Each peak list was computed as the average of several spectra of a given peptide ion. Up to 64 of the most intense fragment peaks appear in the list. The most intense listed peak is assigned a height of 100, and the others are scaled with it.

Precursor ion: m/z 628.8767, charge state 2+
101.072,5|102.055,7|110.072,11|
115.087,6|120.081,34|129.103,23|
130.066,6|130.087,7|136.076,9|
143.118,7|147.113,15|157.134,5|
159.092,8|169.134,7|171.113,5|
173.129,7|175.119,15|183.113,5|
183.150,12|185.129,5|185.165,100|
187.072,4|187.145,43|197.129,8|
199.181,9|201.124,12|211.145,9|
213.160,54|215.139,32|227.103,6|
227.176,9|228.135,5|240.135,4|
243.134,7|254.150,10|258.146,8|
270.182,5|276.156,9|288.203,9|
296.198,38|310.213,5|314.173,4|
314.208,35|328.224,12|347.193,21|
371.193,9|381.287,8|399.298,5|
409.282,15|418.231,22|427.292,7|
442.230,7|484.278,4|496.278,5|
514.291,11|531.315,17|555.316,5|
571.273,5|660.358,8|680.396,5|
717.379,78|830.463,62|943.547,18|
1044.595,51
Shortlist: {"LVTLLGELAAEK": 0.99}
Bond coverage: 10 of 11
Order not shown by the fragments: L1-V2
Peak annotations:
101.072,5 <?>|102.055,7 <imm. E>|110.072,11 <?>|
115.087,6 <?>|120.081,34 <?>|129.103,23 <y1-H2O>|
130.066,6 <?>|130.087,7 <y1-NH3>|136.076,9 <?>|
143.118,7 <int LG-CO>|147.113,15 <y1>|157.134,5 <int LA-CO>|
159.092,8 <?>|169.134,7 <?>|171.113,5 <int LG>|
173.129,7 <int VT-CO>|175.119,15 <?>|183.113,5 <int VT-H2O>|
183.150,12 <?>|185.129,5 <int LA>|185.165,100 <a2>|
187.072,4 <int GE>|187.145,43 <int TL-CO>|197.129,8 <int TL-H2O>|
199.181,9 <int LL-CO>|201.124,12 <int VT>|211.145,9 <?>|
213.160,54 <b2>|215.139,32 <int TL>|227.103,6 <?>|
227.176,9 <int LL>|228.135,5 <?>|240.135,4 <?>|
243.134,7 <int EL>|254.150,10 <?>|258.146,8 <y2-H2O>|
270.182,5 <?>|276.156,9 <y2>|288.203,9 <?>|
296.198,38 <b3-H2O>|310.213,5 <int TLL-H2O>|314.173,4 <int ELA>|
314.208,35 <b3>|328.224,12 <int TLL>|347.193,21 <y3>|
371.193,9 <int GELA>|381.287,8 <?>|399.298,5 <a4>|
409.282,15 <b4-H2O>|418.231,22 <y4>|427.292,7 <b4>|
442.230,7 <?>|484.278,4 <?>|496.278,5 <?>|
514.291,11 <y5-NH3>|531.315,17 <y5>|555.316,5 <?>|
571.273,5 <?>|660.358,8 <y6>|680.396,5 <?>|
717.379,78 <y7>|830.463,62 <y8>|943.547,18 <y9>|
1044.595,51 <y10>

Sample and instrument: The sample under study is from Escherichia coli. Fragmented by HCD.